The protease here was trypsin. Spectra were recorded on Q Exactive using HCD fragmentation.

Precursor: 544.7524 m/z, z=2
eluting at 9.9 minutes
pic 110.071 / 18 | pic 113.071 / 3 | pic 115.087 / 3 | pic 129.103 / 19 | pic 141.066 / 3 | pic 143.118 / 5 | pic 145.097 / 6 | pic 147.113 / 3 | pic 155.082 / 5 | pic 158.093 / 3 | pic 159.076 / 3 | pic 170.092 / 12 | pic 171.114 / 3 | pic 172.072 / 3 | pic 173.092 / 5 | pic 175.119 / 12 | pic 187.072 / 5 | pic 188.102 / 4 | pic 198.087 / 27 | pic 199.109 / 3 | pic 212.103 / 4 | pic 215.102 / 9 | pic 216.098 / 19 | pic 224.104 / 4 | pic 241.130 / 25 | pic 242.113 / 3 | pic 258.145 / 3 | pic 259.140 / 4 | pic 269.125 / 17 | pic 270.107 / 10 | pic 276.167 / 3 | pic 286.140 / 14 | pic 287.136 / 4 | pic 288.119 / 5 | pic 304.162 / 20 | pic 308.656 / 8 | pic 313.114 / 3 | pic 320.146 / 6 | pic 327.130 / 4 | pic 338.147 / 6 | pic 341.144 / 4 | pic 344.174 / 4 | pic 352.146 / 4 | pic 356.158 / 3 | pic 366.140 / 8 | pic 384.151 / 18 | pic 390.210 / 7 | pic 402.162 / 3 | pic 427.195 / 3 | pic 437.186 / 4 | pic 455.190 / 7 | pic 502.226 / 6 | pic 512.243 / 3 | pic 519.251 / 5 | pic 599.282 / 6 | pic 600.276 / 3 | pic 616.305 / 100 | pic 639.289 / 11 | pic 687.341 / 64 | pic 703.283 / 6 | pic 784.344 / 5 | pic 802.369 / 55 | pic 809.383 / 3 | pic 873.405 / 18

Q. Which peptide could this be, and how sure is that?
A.
1. GGTADAPENTR (confident, 99%)

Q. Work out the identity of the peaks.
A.
internal GT-18	141.07
internal TA-28	145.10
internal TA-18	155.08
y1-17	158.09
internal GT	159.08
internal TA	173.09
y1	175.12
internal AD	187.07
a3	188.10
b3-18	198.09
b3	216.10
y2-17	259.14
b4-18	269.13
internal TAD-18	270.11
y2	276.17
b4	287.14
internal TAD	288.12
y5^2+	308.66
internal PEN	341.14
y6^2+	344.17
b5-18	384.15
y3	390.21
b5	402.16
b6-18	455.19
y4-17	502.23
y4	519.25
y5-17	599.28
y5	616.31
y6	687.34
y7	802.37
y8	873.41

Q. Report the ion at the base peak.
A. m/z 616.305: y5, the last 5 residues (PENTR), charge 1+.

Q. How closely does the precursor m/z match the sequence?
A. +0.8 ppm, based on a calculated m/z of 544.7520.

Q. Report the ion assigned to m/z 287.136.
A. The signal at m/z 287.136 corresponds to b4, namely the first 4 residues (GGTA), charge 1+.

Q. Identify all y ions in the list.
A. y1, y2, y3, y4, y5, y6, y7 and y8.